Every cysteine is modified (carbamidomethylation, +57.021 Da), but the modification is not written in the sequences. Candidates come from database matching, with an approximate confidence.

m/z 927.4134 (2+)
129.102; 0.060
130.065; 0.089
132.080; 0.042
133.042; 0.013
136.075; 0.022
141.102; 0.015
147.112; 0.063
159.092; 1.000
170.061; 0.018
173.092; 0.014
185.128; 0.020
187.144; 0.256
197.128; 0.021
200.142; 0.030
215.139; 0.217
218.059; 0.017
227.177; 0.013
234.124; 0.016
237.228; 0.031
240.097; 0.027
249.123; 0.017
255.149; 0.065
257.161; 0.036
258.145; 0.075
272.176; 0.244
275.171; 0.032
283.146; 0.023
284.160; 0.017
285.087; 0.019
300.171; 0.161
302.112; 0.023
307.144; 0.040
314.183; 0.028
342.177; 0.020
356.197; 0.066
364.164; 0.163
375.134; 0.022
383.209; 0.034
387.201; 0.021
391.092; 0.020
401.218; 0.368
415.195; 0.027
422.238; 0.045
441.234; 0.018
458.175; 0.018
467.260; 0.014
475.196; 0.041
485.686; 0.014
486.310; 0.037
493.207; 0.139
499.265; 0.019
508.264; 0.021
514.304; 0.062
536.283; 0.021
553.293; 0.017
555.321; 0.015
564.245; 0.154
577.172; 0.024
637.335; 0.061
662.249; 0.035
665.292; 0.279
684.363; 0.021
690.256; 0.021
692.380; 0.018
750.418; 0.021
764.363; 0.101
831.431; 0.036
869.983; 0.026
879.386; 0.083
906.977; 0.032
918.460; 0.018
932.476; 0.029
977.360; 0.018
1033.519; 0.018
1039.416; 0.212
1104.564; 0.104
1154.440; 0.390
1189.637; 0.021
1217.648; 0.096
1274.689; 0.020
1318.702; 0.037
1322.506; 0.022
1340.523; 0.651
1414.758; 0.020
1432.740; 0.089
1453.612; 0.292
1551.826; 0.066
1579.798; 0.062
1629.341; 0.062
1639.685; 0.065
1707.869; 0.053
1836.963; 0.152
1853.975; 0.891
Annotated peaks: 129.102 (y1-H2O); 133.042 (C(cam) immonium); 147.112 (y1); 159.092 (W immonium); 173.092 (internal-TA); 187.144 (a2); 197.128 (b2-H2O); 215.139 (b2); 218.059 (internal-GC); 272.176 (internal-LW-CO); 300.171 (internal-LW); 302.112 (internal-WD); 307.144 (y2); 364.164 (y3); 375.134 (internal-CDV); 383.209 (b3-H2O); 391.092 (internal-DCD); 401.218 (b3); 415.195 (internal-LWD); 475.196 (y4-H2O); 486.310 (a4); 493.207 (y4); 514.304 (b4); 564.245 (y5); 577.172 (internal-WDCD); 662.249 (y11-NH3²⁺); 665.292 (y6); 764.363 (y7); 879.386 (y8); 1039.416 (y9); 1154.440 (y10); 1322.506 (y11-H2O); 1340.523 (y11); 1453.612 (y12); 1639.685 (y13)
Plausible peptides:
1) TLWLWDCDVTAEGCK - 99%
Modifications: only the fixed ones
Elemental formula: C81H120N20O26S2
Theoretical neutral mass: 1852.8124 Da
Error: -0.1 ppm
Explained intensity: 65%
Bond coverage: 13 of 14
Taxon: Rattus norvegicus
Measured neutral mass: 1852.812 Da
Another precursor seems to contribute: DRLVAEFTTALTNFQK/2 at m/z 927.49, with 275.171 (y2); 422.238 (y3); 536.283 (y4); 555.321 (b5); 684.363 (b6); 750.418 (y6); 831.431 (b7); 1104.564 (b10); 1217.648 (b11); 1318.702 (b12); 1432.740 (b13); 1707.869 (b15)

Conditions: The sample is from Rattus norvegicus. The study tests whether the 2-phenyloxazole compound PHOX15, which inhibits tau aggregation and the tau kinases GSK3β and Cdk5, changes protein levels and phosphorylation in neuronal cells. Neuronally differentiated rat PC12 cells were treated with PHOX15 or DMSO carrier and analysed by label-free proteomics and TiO2-enriched phosphoproteomics. The peptides come from proteins digested with trypsin. Which instrument? Q Exactive.